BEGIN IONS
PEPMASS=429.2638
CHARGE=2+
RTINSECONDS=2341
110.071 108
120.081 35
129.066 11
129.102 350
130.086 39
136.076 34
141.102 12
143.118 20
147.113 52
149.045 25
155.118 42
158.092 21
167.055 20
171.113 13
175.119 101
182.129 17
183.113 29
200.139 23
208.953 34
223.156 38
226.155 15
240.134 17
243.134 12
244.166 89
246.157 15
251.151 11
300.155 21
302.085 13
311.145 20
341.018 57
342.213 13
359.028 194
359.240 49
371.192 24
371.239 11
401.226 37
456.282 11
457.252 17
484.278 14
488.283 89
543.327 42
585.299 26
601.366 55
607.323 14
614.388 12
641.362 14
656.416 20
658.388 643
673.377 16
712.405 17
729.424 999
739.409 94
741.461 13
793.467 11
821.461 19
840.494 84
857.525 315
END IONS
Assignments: 175.119 is y1 +R, 246.157 is y2 +A, 359.240 is y3 +I, 488.283 is y4 +E, 601.366 is y5 +L, 658.388 is y6 +G, 729.424 is y7 +A, 200.139 is b2 +KA, 158.092 is y1-NH3, 641.362 is y6-NH3, 712.405 is y7-NH3, 182.129 is b2-H2O, 183.113 is b2-NH3, 240.134 is b3-NH3, 857.525 is precursor, 129.066 is internal AG, 143.118 is internal GL-CO, 171.113 is internal GL, 243.134 is internal LE, 300.155 is internal GLE, 371.192 is internal AGLE
Best hit: KAGLEIAR
Probability: 0.99
Modified residues: none
Molecular formula: C37H68N12O11
Error: -0.0 ppm
Share of listed intensity explained: 60%
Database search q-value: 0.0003
Order not fixed by the main ion series: none

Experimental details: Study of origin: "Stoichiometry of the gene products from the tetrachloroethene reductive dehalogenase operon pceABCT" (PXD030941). The sample was digested using trypsin. Instrument = Orbitrap Exploris 480.